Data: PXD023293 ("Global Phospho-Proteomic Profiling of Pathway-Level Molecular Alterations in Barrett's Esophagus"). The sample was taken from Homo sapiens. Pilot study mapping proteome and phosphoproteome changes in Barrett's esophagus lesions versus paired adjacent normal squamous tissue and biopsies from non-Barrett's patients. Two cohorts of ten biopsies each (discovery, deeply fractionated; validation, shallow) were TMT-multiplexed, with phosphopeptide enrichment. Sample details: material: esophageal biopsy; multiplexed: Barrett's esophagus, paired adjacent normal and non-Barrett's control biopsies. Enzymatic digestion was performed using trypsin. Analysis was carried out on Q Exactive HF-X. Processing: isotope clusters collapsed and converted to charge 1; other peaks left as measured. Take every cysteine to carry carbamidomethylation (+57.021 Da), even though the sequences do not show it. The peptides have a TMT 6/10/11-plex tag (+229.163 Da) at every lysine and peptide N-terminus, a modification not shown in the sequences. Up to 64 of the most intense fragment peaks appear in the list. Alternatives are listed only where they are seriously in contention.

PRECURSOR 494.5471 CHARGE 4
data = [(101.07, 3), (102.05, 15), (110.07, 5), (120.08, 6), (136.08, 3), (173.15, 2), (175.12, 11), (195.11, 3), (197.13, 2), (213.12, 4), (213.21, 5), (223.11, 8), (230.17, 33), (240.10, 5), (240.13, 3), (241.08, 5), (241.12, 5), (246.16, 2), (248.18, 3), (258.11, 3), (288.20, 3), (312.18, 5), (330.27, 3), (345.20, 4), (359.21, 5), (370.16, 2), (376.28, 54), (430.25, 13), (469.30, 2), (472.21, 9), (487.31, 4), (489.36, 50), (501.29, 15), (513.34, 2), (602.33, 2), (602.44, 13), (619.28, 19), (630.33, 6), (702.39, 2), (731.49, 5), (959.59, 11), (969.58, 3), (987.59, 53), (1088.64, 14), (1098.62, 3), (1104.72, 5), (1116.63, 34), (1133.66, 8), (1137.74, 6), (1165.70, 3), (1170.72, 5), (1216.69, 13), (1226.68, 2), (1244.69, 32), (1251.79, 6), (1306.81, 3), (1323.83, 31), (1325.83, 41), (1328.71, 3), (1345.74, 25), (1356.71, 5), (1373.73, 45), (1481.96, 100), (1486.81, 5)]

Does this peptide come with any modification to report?
None to report.

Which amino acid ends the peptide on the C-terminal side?
Lysine (K)

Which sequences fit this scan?
EAAEKEQELLK (confidence 99%)

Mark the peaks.
* 101.07 = immonium Q
* 102.05 = immonium E
* 230.17 = whole tag
* 240.10 = internal-EQ-H2O
* 258.11 = internal-EQ
* 359.21 = b1+
* 376.28 = y1+
* 430.25 = b2+
* 469.30 = internal-EK-H2O
* 487.31 = internal-EK
* 489.36 = y2+
* 501.29 = b3+
* 602.33 = a4+
* 602.44 = y3+
* 630.33 = b4+
* 731.49 = y4+
* 959.59 = a5+
* 969.58 = b5-H2O+
* 987.59 = b5+
* 1088.64 = a6+
* 1098.62 = b6-H2O+
* 1116.63 = b6+
* 1216.69 = a7+
* 1226.68 = b7-H2O+
* 1244.69 = b7+
* 1345.74 = a8+
* 1356.71 = b8-NH3+
* 1373.73 = b8+
* 1486.81 = b9+

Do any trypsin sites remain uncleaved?
missed=1; after K5.

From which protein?
Guanylate-binding protein 6 (GBP6, Q6ZN66), residues 496 to 506.